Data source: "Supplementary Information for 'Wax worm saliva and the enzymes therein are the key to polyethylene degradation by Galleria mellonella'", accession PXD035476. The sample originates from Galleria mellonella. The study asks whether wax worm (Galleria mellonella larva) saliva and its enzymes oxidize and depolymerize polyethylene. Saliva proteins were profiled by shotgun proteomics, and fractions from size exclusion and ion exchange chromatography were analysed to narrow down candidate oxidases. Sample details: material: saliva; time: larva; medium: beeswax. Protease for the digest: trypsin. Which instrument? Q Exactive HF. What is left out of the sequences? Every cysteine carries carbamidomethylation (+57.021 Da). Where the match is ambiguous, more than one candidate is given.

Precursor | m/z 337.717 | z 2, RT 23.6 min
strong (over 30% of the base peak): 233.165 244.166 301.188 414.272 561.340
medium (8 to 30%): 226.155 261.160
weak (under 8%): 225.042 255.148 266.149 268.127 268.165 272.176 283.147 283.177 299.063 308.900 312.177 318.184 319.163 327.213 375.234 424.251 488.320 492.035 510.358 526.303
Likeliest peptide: none found